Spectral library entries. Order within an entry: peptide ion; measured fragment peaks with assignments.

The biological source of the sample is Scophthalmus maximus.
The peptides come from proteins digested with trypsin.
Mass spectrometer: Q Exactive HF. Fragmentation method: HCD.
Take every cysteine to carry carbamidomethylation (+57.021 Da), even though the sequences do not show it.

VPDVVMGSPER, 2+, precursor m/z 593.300
1) 110.071(347)
2) 120.081(195)
3) 129.102(183)
4) 130.087(67)
5) 136.076(226)
6) 147.113(125)
7) 155.081(99)
8) 159.092(100)
9) 172.108(133)
10) 175.119(248) [y1]
11) 182.093(75)
12) 186.124(358)
13) 187.144(142)
14) 192.077(67)
15) 200.103(156)
16) 201.124(113)
17) 209.104(265)
18) 213.087(152)
19) 214.118(118)
20) 223.155(114)
21) 250.119(114)
22) 251.151(97)
23) 312.155(233) [b3]
24) 322.188(65)
25) 380.157(192)
26) 383.230(81) [a4]
27) 398.168(183)
28) 403.230(88)
29) 411.223(142) [b4]
30) 451.230(89)
31) 502.298(125)
32) 543.766(209) [y10++]
33) 545.271(202) [y5]
34) 557.302(102)
35) 575.320(141)
36) 575.814(138)
37) 584.329(555)
38) 614.353(194)
39) 615.379(127)
40) 639.332(71)
41) 672.404(999)
42) 676.305(341) [y6]
43) 729.378(70)
44) 771.471(276)
45) 775.377(324) [y7]
46) 842.454(85)
47) 862.466(96)
48) 863.466(164)
49) 872.523(154)
50) 874.453(97) [y8]
51) 910.474(128)
52) 934.437(117)
53) 945.488(114)
54) 953.481(72)
55) 971.508(178)
56) 972.496(108)
57) 974.510(68)
58) 975.557(70)
59) 976.547(284)
60) 986.564(406)
61) 989.486(181)
62) 990.468(90)
63) 1057.599(79)
64) 1086.526(77) [y10]
Assignment confidence: confident, 99%

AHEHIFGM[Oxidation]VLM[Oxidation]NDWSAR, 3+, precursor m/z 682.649
1) 110.071(62) [H immonium]
2) 120.081(76) [F immonium]
3) 129.102(62)
4) 136.076(69)
5) 147.113(32)
6) 159.091(42) [W immonium]
7) 175.119(107) [y1]
8) 180.103(46)
9) 201.123(33)
10) 205.065(44) [int. GM[Oxidation]]
11) 209.103(132) [b2]
12) 225.963(32)
13) 246.157(62) [y2]
14) 333.189(117) [y3]
15) 338.146(51) [b3]
16) 396.693(209) [b7++]
17) 416.191(32) [y7-CH4SO++]
18) 424.216(69)
19) 438.214(37)
20) 447.209(30) [a4]
21) 448.191(57) [y7++]
22) 470.211(999) [b8++]
23) 472.730(31) [y8-CH4SO++]
24) 473.749(66)
25) 475.202(108) [b4]
26) 487.748(58)
27) 504.733(58) [y8++]
28) 505.747(243)
29) 519.268(279) [y4]
30) 519.745(335) [b9++]
31) 560.297(38) [a5]
32) 562.293(40)
33) 576.288(55) [b10++]
34) 588.288(165) [b5]
35) 634.291(146) [y5]
36) 639.982(31)
37) 640.318(52)
38) 649.808(32) [b11++]
39) 655.975(40)
40) 661.324(96)
41) 676.985(38)
42) 731.319(45)
43) 732.333(37)
44) 735.357(66) [b6]
45) 748.338(476) [y6]
46) 792.380(155) [b7]
47) 804.350(41)
48) 814.358(30)
49) 831.373(336) [y7-CH4SO]
50) 848.419(29)
51) 875.414(41) [b8-CH4SO]
52) 878.352(74) [y7-NH3]
53) 895.373(511) [y7]
54) 939.416(310) [b8]
55) 944.460(157) [y8-CH4SO]
56) 946.482(33)
57) 974.490(52) [b9-CH4SO]
58) 1008.457(229) [y8]
59) 1019.417(32)
60) 1020.439(41)
61) 1038.476(193) [b9]
62) 1043.526(48) [y9-CH4SO]
63) 1107.534(56) [y9]
64) 1151.559(61) [b10]
Assignment confidence: confident, 99%

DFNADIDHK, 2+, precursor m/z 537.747
1) 110.071(831) [H immonium]
2) 116.071(999)
3) 120.081(262) [F immonium]
4) 129.102(452) [y1-H2O]
5) 130.065(268)
6) 130.086(121) [y1-NH3]
7) 136.076(462)
8) 147.113(270) [y1]
9) 157.133(443)
10) 171.149(194)
11) 175.119(214)
12) 185.128(277)
13) 187.145(197)
14) 195.088(183)
15) 198.124(129)
16) 200.139(201)
17) 201.123(165)
18) 207.112(225)
19) 215.139(131)
20) 226.119(240)
21) 230.151(152)
22) 235.107(965) [a2]
23) 244.166(118)
24) 263.103(170) [b2]
25) 284.172(190) [y2]
26) 327.627(188)
27) 336.632(133)
28) 359.703(164)
29) 456.165(120)
30) 466.752(137)
31) 477.258(122)
32) 502.262(205)
33) 517.245(129)
34) 528.746(199) [prec-H2O++]
35) 529.238(143) [prec-NH3++]
36) 566.259(221)
37) 575.274(168)
38) 585.225(148)
39) 627.312(171) [y5]
40) 643.284(135)
41) 654.243(222)
42) 661.299(165)
43) 672.259(187)
44) 679.297(188)
45) 690.356(190)
46) 698.348(209) [y6]
47) 717.833(188)
48) 725.284(168)
49) 738.378(131)
50) 743.292(407)
51) 747.343(164)
52) 756.364(127)
53) 758.352(176)
54) 794.374(123) [y7-H2O]
55) 795.370(176) [y7-NH3]
56) 799.361(117)
57) 812.393(394) [y7]
58) 818.360(144)
59) 839.434(176)
60) 860.426(117)
61) 871.434(140)
62) 875.450(184)
63) 876.430(122)
64) 889.404(361)
Assignment confidence: confident, 99%